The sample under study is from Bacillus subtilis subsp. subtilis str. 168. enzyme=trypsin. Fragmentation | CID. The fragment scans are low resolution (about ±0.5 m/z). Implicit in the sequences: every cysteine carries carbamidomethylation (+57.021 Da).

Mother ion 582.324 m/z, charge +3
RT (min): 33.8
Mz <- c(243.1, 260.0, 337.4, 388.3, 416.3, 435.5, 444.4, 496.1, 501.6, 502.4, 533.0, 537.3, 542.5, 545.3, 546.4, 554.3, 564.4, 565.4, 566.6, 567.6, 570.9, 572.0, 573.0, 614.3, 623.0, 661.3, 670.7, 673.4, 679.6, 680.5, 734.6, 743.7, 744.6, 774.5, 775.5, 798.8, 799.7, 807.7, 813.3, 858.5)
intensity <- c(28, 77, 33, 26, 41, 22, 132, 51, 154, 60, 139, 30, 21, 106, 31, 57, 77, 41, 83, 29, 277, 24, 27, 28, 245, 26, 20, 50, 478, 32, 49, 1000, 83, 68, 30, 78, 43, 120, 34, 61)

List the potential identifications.
1. MQKLIEDITKEQLR	very strong

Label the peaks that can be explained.
388.3 b3
416.3 y3
444.4 y7²⁺
533.0 y13-H2O³⁺ or y13-NH3³⁺
545.3 y4
546.4 y4+i
566.6 y9²⁺
623.0 y10²⁺
673.4 y5
679.6 y11²⁺
743.7 y12²⁺
774.5 y6
775.5 y6+i
807.7 y13²⁺
858.5 b7

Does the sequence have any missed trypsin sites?
Yes: after K3 and K10 (2 in all).

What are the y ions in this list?
y3, y4, y5, y6, y7, y9, y10, y11, y12 and y13.

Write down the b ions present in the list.
b3 and b7.